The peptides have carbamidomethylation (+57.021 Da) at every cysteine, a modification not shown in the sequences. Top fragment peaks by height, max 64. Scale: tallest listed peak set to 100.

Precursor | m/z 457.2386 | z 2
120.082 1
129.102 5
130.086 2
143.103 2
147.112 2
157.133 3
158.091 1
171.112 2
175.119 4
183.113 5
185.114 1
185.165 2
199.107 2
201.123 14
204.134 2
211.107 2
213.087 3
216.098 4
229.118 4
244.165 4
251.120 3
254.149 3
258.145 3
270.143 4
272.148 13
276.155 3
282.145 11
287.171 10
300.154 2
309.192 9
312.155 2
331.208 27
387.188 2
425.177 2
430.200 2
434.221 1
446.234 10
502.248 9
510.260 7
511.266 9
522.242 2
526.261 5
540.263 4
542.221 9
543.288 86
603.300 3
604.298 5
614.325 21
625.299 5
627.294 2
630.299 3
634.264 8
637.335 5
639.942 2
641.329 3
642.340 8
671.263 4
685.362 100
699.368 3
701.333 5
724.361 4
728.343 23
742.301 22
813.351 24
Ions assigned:
- y1 +R, 175.119
- y3 +VG, 331.208
- y4 +D, 446.234
- y5 +P, 543.288
- y5++, 272.148
- y6 +A, 614.325
- y7 +A, 685.362
- b2 +EV, 229.118
- b3 +A, 300.154
- y1-NH3, 158.091
- y5-NH3, 526.261
- b2-H2O, 211.107
- b3-H2O, 282.145
- a2, 201.123
- internal-VA, 171.112
- internal-PD, 213.087
- internal-PDV, 312.155
Candidate peptides:
#1 EVAAPDVGR 0.99
Elemental formula: C38H64N12O14
Mass error: -4.2 ppm
Matched intensity: 56%
Backbone bonds with an ion: 6 of 8
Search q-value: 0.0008
Source protein: Flotillin-2 (FLOT2, Q14254)
Location: 136-144
Measured neutral mass: 912.463 Da
Residues the ladder does not order: E1-V2, V7-G8

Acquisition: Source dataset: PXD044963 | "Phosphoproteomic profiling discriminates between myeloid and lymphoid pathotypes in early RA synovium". Sample: Homo sapiens. Sample details: material: synovial tissue biopsy; clinical group: rheumatoid arthritis, myeloid pathotype; treatment: none (treatment-naive); extract: total proteome. Cleavage enzyme: trypsin. Spectra from Q Exactive.